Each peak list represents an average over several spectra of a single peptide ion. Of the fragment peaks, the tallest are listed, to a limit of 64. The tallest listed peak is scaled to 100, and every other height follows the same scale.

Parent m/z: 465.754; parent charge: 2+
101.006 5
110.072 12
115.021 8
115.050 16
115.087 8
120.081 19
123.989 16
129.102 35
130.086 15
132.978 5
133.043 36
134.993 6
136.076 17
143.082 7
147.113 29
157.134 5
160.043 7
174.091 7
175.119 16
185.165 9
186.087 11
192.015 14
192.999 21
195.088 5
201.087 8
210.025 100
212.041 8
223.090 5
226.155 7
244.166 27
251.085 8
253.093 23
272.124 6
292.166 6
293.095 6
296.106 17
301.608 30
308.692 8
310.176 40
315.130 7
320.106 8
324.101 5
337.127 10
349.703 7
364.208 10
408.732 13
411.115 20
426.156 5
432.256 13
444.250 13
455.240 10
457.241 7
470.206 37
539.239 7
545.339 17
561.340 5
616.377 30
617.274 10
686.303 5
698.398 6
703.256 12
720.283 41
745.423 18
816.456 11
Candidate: (+43.01)-AAEALKER
Estimated confidence: 99%
PTMs: carbamylation on the N-terminus | Elemental formula: C38H67N13O14 | Theoretical neutral mass: 929.4930 Da | From protein: Ribose-phosphate pyrophosphokinase (prs, P0A717) | Residues: 232-239 | Taxon: Escherichia coli | Residues whose order the peaks leave open: K6-E7
Interpreted peaks:
b(1): 115.050
y(1): 175.119
b(2): 186.087
y(5)²⁺: 308.692
b(3): 315.130
y(6)-H2O²⁺: 364.208
y(7)²⁺: 408.732
y(3): 432.256
p-NH3²⁺: 457.241
y(4): 545.339
y(5): 616.377
y(6): 745.423
y(7): 816.456

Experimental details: Sample: Escherichia coli. Fragment ions were generated by HCD.